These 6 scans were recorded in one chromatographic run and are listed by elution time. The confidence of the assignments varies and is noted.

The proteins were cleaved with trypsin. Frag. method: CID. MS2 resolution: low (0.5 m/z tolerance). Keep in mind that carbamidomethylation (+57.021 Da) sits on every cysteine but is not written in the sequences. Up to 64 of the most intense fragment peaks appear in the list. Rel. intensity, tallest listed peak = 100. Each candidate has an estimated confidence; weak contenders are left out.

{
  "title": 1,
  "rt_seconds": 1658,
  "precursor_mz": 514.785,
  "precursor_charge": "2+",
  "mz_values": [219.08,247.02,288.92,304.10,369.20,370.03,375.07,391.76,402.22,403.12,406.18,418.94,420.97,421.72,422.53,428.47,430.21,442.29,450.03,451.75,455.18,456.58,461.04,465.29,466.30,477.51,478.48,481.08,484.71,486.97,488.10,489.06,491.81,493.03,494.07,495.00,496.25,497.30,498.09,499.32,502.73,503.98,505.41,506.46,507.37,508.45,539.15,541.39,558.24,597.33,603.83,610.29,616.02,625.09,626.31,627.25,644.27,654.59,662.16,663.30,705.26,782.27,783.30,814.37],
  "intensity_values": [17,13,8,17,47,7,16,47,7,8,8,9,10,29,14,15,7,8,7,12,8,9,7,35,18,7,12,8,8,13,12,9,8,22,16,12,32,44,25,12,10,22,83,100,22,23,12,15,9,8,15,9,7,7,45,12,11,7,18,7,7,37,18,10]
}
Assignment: VFGVSHLNR
Probability: 95%
Also possible: none close
Elemental formula: C46H73N15O12 | Backbone bonds with an ion: 7 of 8
Fragment annotation:
mz,ion
219.08,a2
247.02,b2
288.92,y2
304.10,b3
391.76,y7++
402.22,y3
403.12,b4
465.29,y8++
505.41,precursor-H2O++
539.15,y4
626.31,y5
782.27,y7
783.30,y7 M+1

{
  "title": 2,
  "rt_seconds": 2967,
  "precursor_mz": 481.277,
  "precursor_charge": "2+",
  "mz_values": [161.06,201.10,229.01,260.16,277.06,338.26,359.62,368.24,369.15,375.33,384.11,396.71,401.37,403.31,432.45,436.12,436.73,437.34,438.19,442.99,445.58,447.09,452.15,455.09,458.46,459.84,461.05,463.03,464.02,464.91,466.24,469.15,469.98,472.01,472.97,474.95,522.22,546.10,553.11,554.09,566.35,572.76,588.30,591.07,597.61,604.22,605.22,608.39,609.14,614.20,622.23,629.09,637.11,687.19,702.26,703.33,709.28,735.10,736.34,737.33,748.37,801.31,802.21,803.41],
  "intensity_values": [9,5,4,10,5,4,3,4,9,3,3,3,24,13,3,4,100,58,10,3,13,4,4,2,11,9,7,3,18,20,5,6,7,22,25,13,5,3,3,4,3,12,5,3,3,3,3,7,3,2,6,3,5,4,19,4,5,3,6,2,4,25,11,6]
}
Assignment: RELFGVVAA
Probability: 45%
Also possible: none close
Fragment annotation:
mz,ion
161.06,y2
260.16,y3
401.37,b7++
436.73,b8++
472.01,precursor-H2O++
546.10,b4
702.26,b6
703.33,b6 M+1
801.31,b7
802.21,b7 M+1

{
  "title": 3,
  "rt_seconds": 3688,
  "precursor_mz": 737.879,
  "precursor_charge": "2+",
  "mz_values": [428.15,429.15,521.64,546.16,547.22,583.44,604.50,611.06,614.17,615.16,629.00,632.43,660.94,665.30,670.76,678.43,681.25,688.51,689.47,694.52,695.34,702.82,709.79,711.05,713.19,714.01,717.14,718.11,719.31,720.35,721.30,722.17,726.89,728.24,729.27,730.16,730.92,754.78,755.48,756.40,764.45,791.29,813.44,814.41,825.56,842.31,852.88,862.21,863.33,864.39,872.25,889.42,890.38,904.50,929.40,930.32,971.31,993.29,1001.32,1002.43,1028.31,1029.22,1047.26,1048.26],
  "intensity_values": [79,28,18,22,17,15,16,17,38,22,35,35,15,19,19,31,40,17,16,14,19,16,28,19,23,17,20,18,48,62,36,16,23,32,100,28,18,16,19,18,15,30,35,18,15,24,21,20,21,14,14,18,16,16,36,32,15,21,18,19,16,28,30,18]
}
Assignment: AFLDVSIDGEPVGR
Probability: 90%
Also possible: none close
Elemental formula: C65H103N17O22 | Backbone bonds with an ion: 7 of 13
Fragment annotation:
mz,ion
428.15,y4
546.16,b5
614.17,y6
629.00,y12++
729.27,y7
730.16,y7 M+1
842.31,y8
929.40,y9
1028.31,y10

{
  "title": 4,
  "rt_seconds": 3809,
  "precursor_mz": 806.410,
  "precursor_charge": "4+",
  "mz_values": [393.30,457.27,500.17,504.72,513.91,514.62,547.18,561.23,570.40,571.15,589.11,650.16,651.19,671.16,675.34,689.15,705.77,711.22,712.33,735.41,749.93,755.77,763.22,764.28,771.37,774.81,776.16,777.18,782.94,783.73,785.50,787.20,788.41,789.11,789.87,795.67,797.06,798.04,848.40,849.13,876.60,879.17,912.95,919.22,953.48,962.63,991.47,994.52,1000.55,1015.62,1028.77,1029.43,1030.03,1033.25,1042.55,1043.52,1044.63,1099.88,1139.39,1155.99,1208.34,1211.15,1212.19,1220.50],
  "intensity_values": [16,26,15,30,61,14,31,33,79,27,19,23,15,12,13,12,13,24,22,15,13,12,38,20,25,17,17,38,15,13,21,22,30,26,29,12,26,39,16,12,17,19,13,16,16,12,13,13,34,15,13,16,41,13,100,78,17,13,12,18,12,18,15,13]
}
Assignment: HSVAGHPVQLIPYKPDEFDESILWTESK
Probability: 90%
Also possible: none close
Elemental formula: C148H220N36O45 | Backbone bonds with an ion: 8 of 27
Fragment annotation:
mz,ion
393.30,b8++
457.27,b9++
513.91,b10++
570.40,b11++
571.15,b6-H2O
589.11,b6
650.16,y5
763.22,y6
848.40,y14++
1042.55,y17++
1139.39,b11

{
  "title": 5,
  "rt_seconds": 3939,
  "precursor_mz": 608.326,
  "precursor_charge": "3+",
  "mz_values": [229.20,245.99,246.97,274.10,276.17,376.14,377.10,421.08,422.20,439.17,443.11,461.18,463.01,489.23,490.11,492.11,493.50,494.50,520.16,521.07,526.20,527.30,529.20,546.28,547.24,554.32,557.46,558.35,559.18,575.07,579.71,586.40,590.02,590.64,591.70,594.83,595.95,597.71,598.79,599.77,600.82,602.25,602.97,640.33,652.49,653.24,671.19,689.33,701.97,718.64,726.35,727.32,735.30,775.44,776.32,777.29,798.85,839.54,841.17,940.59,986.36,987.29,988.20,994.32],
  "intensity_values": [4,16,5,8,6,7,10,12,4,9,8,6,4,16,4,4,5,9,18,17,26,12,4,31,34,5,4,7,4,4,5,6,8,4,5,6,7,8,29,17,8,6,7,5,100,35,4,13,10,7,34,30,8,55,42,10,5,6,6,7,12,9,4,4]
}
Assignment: unidentified

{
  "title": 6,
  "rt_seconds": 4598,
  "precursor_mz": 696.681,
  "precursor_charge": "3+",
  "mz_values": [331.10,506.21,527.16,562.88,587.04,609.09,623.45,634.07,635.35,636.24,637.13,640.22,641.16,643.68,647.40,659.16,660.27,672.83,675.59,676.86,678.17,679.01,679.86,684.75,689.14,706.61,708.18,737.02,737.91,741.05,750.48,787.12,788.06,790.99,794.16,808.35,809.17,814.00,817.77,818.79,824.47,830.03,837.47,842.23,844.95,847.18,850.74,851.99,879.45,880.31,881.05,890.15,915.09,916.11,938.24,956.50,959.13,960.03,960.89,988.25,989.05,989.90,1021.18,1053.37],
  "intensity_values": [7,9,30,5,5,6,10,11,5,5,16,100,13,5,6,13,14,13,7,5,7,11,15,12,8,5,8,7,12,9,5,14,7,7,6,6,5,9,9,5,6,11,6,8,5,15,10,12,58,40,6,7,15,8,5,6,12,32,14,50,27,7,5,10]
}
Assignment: LGCGQVEELIEEARDELK
Probability: 95%
Also possible: none close
Elemental formula: C87H146N24O33S | Backbone bonds with an ion: 7 of 17
Fragment annotation:
mz,ion
331.10,b3
640.22,y16+++
659.16,y17+++
660.27,y5
672.83,y11++
787.12,y13++
850.74,b15++ or y14++
879.45,y15++
915.09,b16++
988.25,y17++